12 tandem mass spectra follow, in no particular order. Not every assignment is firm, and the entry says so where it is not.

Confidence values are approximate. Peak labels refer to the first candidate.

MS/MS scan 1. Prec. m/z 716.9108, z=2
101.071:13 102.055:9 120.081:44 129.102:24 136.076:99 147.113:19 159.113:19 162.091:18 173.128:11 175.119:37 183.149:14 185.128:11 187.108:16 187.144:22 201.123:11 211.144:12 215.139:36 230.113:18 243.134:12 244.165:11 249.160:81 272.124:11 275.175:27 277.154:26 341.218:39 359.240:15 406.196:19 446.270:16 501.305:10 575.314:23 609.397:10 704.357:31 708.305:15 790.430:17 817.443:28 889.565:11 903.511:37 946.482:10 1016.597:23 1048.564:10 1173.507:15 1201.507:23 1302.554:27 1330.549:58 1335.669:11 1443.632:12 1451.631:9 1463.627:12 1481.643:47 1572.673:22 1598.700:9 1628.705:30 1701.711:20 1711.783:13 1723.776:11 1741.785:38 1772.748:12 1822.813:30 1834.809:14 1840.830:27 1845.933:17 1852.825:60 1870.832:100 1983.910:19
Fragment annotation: {"101.071": "immonium Q", "102.055": "immonium E", "129.102": "y1-H2O+", "147.113": "y1+", "159.113": "a2+", "187.108": "b2+", "790.430": "y7+", "903.511": "y8+", "1016.597": "y9+"}
Possible sequences: {"SVTQILNSLLSEK at M+1": "fair, 65%", "none of these": "speculative, 35%"}

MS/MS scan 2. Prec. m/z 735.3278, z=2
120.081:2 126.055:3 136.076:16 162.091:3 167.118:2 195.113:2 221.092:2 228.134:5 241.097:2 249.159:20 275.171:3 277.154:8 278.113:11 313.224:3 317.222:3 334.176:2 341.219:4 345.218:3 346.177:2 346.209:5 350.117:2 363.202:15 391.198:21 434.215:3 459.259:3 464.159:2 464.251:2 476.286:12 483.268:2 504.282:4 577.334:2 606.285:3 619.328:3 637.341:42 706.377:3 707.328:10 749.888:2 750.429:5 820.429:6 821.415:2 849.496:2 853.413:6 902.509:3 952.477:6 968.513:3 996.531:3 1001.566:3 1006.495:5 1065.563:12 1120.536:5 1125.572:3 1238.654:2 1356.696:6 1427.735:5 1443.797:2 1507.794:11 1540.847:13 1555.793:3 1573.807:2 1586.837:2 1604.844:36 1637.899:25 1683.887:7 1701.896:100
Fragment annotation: {"120.081": "immonium F", "162.091": "a1+", "350.117": "b2+", "464.159": "b3+", "606.285": "y5+", "707.328": "y6+", "1006.495": "y8+", "1120.536": "y9+"}
Possible sequences: {"[Acetyl]-FC[Carbamidomethyl]NWITSTENR": "tentative, 40%", "none of these": "tentative, 60%"}

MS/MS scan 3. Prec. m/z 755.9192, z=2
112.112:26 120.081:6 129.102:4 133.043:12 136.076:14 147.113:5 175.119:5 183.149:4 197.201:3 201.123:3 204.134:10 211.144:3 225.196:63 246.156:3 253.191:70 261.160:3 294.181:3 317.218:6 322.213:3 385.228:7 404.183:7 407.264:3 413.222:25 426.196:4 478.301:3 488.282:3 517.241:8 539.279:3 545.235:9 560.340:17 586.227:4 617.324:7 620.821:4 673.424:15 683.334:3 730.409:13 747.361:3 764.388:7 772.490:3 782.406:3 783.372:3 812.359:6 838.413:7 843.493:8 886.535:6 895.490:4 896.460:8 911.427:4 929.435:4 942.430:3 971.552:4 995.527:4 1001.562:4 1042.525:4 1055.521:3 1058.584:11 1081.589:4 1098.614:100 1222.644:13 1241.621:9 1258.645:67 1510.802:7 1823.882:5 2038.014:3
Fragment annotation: {"112.112": "a1+", "129.102": "y1-H2O+", "133.043": "immonium C(cam)", "147.113": "y1+", "204.134": "y2+", "225.196": "a2+", "253.191": "b2+", "317.218": "y3+", "385.228": "a3+", "413.222": "b3+", "426.196": "internal PDNV", "539.279": "internal PDNVI", "560.340": "y6+", "620.821": "y12-H2O++", "673.424": "y7+", "772.490": "y8+", "838.413": "b7+", "886.535": "y9+", "1001.562": "y10+", "1081.589": "y11-NH3+", "1098.614": "y11+", "1241.621": "y12-NH3+", "1258.645": "y12+"}
Possible sequences: {"[Delta:H(2)C(2)]-ILC[Carbamidomethyl]PDNVIGSVIGK": "good, 85%", "none of these": "speculative, 15%"}
Theoretical neutral mass: 1509.8225 Da

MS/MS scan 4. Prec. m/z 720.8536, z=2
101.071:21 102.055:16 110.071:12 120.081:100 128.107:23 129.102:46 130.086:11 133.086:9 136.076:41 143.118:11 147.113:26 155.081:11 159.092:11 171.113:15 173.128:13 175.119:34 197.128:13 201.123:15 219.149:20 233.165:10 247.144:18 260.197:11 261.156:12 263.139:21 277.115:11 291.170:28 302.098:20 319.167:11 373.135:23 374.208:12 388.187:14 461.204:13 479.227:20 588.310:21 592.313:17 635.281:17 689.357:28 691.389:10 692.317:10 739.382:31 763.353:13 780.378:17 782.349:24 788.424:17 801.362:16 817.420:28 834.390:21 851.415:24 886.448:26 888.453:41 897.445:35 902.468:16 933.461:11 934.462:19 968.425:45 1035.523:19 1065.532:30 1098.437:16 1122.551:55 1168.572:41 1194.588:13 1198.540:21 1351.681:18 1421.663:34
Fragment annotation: {"102.055": "immonium E", "120.081": "immonium F", "136.076": "immonium Y", "175.119": "y1+", "219.149": "a2+", "247.144": "b2+", "588.310": "y5+", "635.281": "b5-H2O+", "788.424": "y7+", "902.468": "y8+", "1065.532": "y9+"}
Possible sequences: {"VFEYNSILNADR": "fair, 80%", "none of these": "speculative, 20%"}

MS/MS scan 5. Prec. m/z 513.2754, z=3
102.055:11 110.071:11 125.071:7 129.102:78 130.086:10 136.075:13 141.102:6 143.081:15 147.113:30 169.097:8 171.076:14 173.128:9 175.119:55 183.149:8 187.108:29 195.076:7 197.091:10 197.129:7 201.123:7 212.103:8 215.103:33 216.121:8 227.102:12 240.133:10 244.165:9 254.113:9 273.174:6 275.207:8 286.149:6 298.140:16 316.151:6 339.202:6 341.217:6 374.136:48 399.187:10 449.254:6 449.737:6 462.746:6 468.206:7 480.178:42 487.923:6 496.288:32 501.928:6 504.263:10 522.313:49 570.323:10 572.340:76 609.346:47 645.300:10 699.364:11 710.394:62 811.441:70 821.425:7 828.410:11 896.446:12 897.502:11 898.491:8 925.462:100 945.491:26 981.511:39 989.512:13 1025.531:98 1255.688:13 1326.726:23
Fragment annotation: {"102.055": "immonium E", "129.102": "y1-H2O+", "130.086": "y1-NH3+", "147.113": "y1+", "195.076": "b2-NH3+", "212.103": "b2+", "275.207": "y2+", "449.254": "y8++", "572.340": "y5+", "897.502": "y8+", "1255.688": "y11+", "1326.726": "y12+"}
Possible sequences: {"NPATEKPEVPAEKK": "fair, 70%", "none of these": "speculative, 30%"}

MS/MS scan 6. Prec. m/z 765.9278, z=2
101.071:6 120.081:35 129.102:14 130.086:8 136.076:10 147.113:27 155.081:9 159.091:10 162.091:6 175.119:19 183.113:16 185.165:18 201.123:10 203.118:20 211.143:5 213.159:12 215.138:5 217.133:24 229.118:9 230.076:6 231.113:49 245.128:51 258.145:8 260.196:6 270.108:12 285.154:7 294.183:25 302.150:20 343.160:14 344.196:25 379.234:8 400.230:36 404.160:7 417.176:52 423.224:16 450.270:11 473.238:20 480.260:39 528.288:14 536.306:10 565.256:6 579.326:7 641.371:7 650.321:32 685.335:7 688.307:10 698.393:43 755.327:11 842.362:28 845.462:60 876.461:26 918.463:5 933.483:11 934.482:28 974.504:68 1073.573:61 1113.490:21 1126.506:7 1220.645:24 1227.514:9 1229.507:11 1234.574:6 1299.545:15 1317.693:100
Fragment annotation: {"101.071": "immonium Q", "120.081": "immonium F", "175.119": "y1+", "185.165": "a2+", "213.159": "b2+", "344.196": "internal PFV", "400.230": "y4+", "473.238": "internal PFVE", "528.288": "y5+", "641.371": "y6+", "698.393": "y7+", "845.462": "y8+", "974.504": "y9+", "1073.573": "y10+", "1220.645": "y11+", "1317.693": "y12+"}
Possible sequences: {"VLPFVEFGLQPGAR at M+1": "firm, 99%"}
Elemental formula: C73H112N18O18 | Theoretical neutral mass: 1528.8402 Da

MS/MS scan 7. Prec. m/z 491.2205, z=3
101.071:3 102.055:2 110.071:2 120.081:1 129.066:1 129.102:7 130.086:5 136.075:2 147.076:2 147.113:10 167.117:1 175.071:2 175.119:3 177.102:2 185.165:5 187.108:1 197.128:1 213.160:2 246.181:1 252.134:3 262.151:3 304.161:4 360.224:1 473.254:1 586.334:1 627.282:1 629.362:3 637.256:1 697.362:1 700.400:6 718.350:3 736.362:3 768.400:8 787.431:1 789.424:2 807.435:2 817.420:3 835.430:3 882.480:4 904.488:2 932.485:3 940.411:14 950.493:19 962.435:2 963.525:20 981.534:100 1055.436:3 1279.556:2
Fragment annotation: {"101.071": "immonium Q", "102.055": "immonium E", "110.071": "immonium H", "147.076": "a2+", "175.071": "b2+", "175.119": "y1+", "304.161": "y2+", "627.282": "y5+", "940.411": "y8+", "1055.436": "y9+", "1279.556": "y11-NH3+"}
Possible sequences: {"SSQLDPSEHADER at M+1": "fair, 80%", "none of these": "speculative, 20%"}

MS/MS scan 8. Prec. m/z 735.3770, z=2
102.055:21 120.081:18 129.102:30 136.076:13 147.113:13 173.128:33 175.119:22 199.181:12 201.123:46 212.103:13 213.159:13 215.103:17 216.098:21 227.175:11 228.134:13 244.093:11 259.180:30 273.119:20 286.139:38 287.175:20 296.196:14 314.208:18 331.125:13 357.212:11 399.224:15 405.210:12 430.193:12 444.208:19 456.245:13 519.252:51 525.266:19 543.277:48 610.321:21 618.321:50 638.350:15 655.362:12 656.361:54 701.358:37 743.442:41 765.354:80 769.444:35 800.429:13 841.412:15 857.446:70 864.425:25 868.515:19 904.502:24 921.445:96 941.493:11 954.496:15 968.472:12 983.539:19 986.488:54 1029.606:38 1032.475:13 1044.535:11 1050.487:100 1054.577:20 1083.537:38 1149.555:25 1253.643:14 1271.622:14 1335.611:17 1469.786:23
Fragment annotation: {"102.055": "immonium E", "120.081": "immonium F", "129.102": "y1-H2O+", "147.113": "y1+", "216.098": "b2+", "273.119": "b3+", "610.321": "b6-H2O+", "618.321": "y11-H2O++", "841.412": "y7+", "954.496": "y8+", "1083.537": "y9+", "1253.643": "y11+"}
Possible sequences: {"TNGIEIEDFVFGK at M+1": "fair, 75%", "none of these": "speculative, 25%"}

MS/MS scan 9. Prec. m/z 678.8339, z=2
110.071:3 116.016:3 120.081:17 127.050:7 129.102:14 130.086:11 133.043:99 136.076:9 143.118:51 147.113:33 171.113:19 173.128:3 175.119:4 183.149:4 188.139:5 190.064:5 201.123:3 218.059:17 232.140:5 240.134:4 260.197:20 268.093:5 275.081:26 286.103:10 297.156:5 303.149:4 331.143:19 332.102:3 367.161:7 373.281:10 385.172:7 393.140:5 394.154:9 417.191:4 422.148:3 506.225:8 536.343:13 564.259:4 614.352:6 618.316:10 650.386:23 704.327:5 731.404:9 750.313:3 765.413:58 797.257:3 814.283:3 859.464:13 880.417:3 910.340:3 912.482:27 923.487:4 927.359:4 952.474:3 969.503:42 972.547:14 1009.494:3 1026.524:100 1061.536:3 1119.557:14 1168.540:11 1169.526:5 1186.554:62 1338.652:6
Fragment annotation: {"120.081": "immonium F", "129.102": "y1-H2O+", "130.086": "y1-NH3+", "133.043": "immonium C(cam)", "136.076": "immonium Y", "143.118": "a2+", "147.113": "y1+", "171.113": "b2+", "190.064": "internal C[Carbamidomethyl]G-CO", "218.059": "internal C[Carbamidomethyl]G", "260.197": "y2+", "275.081": "internal C[Carbamidomethyl]GG", "303.149": "a3+", "331.143": "b3+", "373.281": "y3+", "393.140": "internal N[Deamidated]NY", "422.148": "internal C[Carbamidomethyl]GGF", "506.225": "internal N[Deamidated]NYL", "536.343": "y4+", "650.386": "y5+", "765.413": "y6+", "912.482": "y7+", "952.474": "y8-NH3+", "969.503": "y8+", "1009.494": "y9-NH3+", "1026.524": "y9+", "1169.526": "y10-NH3+", "1186.554": "y10+"}
Possible sequences: {"GLC[Carbamidomethyl]GGFN[Deamidated]NYLIK": "good, 95%"}
Elemental formula: C61H93N15O18S | Theoretical neutral mass: 1355.6544 Da

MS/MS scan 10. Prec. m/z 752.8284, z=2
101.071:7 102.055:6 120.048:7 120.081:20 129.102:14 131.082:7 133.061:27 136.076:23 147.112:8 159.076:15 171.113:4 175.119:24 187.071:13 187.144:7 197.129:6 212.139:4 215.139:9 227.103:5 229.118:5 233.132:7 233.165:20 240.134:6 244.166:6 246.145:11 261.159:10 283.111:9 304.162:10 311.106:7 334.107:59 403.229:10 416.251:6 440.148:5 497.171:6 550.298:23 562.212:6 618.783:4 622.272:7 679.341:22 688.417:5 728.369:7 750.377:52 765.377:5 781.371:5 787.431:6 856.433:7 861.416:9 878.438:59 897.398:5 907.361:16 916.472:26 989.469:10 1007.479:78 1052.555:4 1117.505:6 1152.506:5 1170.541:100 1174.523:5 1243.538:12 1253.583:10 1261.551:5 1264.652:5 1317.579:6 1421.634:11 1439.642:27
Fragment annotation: {"101.071": "immonium Q", "102.055": "immonium E", "120.081": "immonium F", "136.076": "immonium Y", "159.076": "a2+", "175.119": "y1+", "187.071": "b2+", "229.118": "internal VE", "283.111": "internal M[Oxidation]Y-CO", "304.162": "y2+", "311.106": "internal M[Oxidation]Y", "334.107": "b3+", "403.229": "y3+", "440.148": "internal M[Oxidation]YE", "497.171": "b4+", "550.298": "y4+", "562.212": "b5-CH4SO+", "679.341": "y5+", "750.377": "y6+", "861.416": "y7-NH3+", "878.438": "y7+", "989.469": "y8-H2O+", "1007.479": "y8+", "1170.541": "y9+", "1253.583": "y10-CH4SO+", "1317.579": "y10+"}
Possible sequences: {"DAM[Oxidation]YEQAEFVER at M+1": "firm, 99%"}
Elemental formula: C64H94N16O24S | Theoretical neutral mass: 1502.6348 Da

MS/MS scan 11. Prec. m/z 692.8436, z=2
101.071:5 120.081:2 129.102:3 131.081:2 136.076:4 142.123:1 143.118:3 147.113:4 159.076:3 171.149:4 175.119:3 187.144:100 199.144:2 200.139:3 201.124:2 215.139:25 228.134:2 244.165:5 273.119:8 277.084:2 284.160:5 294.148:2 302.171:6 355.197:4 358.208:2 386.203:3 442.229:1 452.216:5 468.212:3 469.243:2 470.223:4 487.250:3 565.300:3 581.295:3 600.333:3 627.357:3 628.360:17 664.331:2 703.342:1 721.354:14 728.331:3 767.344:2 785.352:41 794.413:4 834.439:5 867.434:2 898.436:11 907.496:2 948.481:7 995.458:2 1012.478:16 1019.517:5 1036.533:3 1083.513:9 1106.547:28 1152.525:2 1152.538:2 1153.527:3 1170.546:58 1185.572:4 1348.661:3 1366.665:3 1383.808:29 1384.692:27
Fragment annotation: {"129.102": "y1-H2O+", "131.081": "internal SA-CO", "147.113": "y1+", "159.076": "internal SA", "187.144": "a2+", "200.139": "internal NI-CO", "201.124": "internal IS", "215.139": "b2+", "228.134": "internal NI", "273.119": "internal SAN", "284.160": "b3-H2O+", "294.148": "y2+", "302.171": "b3+", "355.197": "b4-H2O+", "386.203": "internal ISAN", "452.216": "y4+", "469.243": "b5-H2O+", "470.223": "b5-NH3+", "487.250": "b5+", "565.300": "y5+", "600.333": "b6+", "664.331": "y6-CH4SO+", "721.354": "y7-CH4SO+", "728.331": "y6+", "767.344": "y7-H2O+", "785.352": "y7+", "834.439": "y8-CH4SO+", "898.436": "y8+", "948.481": "y9-CH4SO+", "995.458": "y9-NH3+", "1012.478": "y9+", "1019.517": "y10-CH4SO+", "1083.513": "y10+", "1106.547": "y11-CH4SO+", "1152.538": "y11-H2O+", "1153.527": "y11-NH3+", "1170.546": "y11+"}
Possible sequences: {"TISANIGM[Dioxidation]LGTM[Oxidation]K": "good, 90%"}
Elemental formula: C56H101N15O21S2 | Theoretical neutral mass: 1383.6738 Da

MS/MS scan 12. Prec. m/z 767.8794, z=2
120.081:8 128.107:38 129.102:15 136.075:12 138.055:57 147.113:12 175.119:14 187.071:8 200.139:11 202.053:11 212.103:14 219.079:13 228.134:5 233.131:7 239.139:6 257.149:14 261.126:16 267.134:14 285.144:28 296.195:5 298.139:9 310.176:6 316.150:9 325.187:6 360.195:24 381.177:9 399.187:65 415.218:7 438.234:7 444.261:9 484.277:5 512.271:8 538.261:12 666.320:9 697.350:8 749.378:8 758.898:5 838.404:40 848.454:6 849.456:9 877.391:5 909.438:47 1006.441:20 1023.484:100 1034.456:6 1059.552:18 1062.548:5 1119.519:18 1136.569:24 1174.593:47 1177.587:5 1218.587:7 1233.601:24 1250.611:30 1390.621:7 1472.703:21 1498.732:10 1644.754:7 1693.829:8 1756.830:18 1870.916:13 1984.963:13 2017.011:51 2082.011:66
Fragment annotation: {"120.081": "immonium F", "128.107": "a1+", "175.119": "y1+", "200.139": "internal NI-CO", "228.134": "internal NI", "257.149": "a2+", "267.134": "b2-H2O+", "285.144": "b2+", "381.177": "b3-H2O+", "399.187": "b3+", "484.277": "a4+", "512.271": "b4+", "538.261": "y4+", "666.320": "y5+", "697.350": "b6+", "838.404": "y7+", "909.438": "y8+", "1023.484": "y9+", "1136.569": "y10+", "1250.611": "y11+"}
Possible sequences: {"[Acetyl]-LENINATAQSFER": "fair, 75%", "none of these": "speculative, 25%"}

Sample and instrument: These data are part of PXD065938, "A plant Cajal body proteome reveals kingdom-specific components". The sample is from Nicotiana benthamiana. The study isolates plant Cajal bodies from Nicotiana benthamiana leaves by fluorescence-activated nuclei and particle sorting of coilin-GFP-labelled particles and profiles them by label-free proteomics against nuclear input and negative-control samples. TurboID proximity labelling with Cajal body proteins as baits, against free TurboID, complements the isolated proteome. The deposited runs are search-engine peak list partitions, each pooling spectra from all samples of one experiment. Cleavage enzyme: trypsin. Fragment m/z values are singly charged equivalents where a charge could be assigned, and as recorded otherwise.